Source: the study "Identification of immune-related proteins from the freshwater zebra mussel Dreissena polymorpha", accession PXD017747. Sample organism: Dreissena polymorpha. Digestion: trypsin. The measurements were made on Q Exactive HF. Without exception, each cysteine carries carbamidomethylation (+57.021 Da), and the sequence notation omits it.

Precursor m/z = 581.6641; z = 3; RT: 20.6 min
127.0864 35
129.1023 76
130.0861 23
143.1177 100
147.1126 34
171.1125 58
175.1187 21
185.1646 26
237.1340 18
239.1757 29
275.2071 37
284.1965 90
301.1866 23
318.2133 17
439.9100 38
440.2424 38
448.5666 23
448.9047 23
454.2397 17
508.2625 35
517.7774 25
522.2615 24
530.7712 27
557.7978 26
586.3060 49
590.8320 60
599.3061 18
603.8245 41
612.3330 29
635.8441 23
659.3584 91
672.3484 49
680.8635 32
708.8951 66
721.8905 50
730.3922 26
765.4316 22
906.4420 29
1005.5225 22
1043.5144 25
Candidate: GLIVHGRPSGGISGHK(carb)K 0.35
Ions assigned: 147.1126 is y1 | 318.2133 is y2 | 612.3330 is y12++ | 680.8635 is y13++ | 730.3922 is y14++ | 171.1125 is b2 | 284.1965 is b3 | 129.1023 is y1-H2O | 130.0861 is y1-NH3 | 301.1866 is y2-NH3 | 603.8245 is y12-NH3++ | 672.3484 is y13-NH3++ | 721.8905 is y14-NH3++ | 143.1177 is a2